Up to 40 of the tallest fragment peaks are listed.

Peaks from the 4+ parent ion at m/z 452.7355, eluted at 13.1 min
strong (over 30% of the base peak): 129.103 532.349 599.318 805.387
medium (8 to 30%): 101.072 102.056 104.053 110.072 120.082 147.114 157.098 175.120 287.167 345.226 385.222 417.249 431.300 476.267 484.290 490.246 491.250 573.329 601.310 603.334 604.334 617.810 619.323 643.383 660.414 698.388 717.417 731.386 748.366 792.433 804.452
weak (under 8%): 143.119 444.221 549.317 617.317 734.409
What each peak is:
- 175.120: y1 +R
- 345.226: y3 +AV
- 476.267: y4 +M
- 573.329: y5 +P
- 287.167: y5(2+)
- 731.386: y7 +AS
- 617.317: y11(2+)
- 444.221: b5-H2O
- 104.053: immonium M
- 110.072: immonium H
Peptide: TGTTTIIDHHASPMAVR
Confidence in the match: 90%
Error: +4.5 ppm
Intensity explained: 19%
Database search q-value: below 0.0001
Protein match: Amidohydrolase family (DEACI_0295, A0A8S0VYG4)
Protein's organism: Acididesulfobacillus acetoxydans
Precursor neutral mass: 1806.913 Da
Stretches of unproven order: T1-I6, I7-H10, A11-S12, A15-V16
Apparently also in the isolation window: RIDVDVQTGKVK [z=3] - y1 147.114, b3 385.222, y4 431.300, b4 484.290, y5 532.349, b5 599.318, b6 698.388

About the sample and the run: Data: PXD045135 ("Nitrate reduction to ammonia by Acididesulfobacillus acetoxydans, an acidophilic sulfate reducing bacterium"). Taxonomy: Acididesulfobacillus acetoxydans. Acididesulfobacillus acetoxydans, an acidophilic sulfate reducer, was grown with nitrate or sulfate as electron acceptor to find enzymes of dissimilatory nitrate reduction to ammonium. Comparative proteomics of four biological replicates per condition was performed. The digestion used trypsin. Recorded with HCD fragmentation (instrument: Orbitrap Exploris 480).